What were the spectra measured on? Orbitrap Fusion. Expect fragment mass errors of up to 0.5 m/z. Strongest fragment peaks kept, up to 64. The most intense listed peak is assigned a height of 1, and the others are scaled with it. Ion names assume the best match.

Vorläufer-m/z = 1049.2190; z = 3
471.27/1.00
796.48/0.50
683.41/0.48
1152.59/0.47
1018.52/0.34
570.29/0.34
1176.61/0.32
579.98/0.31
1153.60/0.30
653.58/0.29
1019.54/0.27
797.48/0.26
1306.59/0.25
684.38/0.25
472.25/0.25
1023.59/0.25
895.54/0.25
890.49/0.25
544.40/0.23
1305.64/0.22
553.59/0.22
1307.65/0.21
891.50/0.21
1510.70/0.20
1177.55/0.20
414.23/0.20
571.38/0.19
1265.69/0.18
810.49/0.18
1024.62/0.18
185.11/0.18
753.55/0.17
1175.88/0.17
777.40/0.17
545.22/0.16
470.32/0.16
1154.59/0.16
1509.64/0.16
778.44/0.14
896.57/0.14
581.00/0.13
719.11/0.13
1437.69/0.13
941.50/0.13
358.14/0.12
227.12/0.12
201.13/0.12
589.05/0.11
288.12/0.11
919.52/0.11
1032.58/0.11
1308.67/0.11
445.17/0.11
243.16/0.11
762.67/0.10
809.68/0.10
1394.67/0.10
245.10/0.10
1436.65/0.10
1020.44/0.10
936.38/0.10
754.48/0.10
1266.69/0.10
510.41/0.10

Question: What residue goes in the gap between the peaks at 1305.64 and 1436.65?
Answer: Between the peaks lies a gap of 131.01, matching methionine (M), for which the residue mass is 131.04.

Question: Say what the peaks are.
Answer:
* 185.11 = y(1)
* 414.23 = y(4)
* 471.27 = y(5)
* 472.25 = y(5) isotope
* 570.29 = y(6)
* 683.41 = y(7)
* 684.38 = y(7) isotope
* 753.55 = b(15)-H2O++
* 762.67 = b(15)++
* 777.40 = b(8)
* 796.48 = y(8)
* 797.48 = y(8) isotope
* 890.49 = b(9)
* 895.54 = y(9)
* 896.57 = y(9) isotope
* 1018.52 = b(10)
* 1019.54 = b(10) isotope
* 1023.59 = y(10)
* 1024.62 = y(10) isotope
* 1152.59 = y(11)
* 1153.60 = y(11) isotope
* 1176.61 = b(12)
* 1177.55 = b(12) isotope
* 1265.69 = y(12)
* 1266.69 = y(12) isotope
* 1305.64 = b(13)
* 1394.67 = y(13)
* 1436.65 = b(14)
* 1437.69 = y(27)-H2O++

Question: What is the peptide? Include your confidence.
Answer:
#1 VPGPVQQALQSAEMSLDEIEQVILVGGATR[+10.0083] | near certain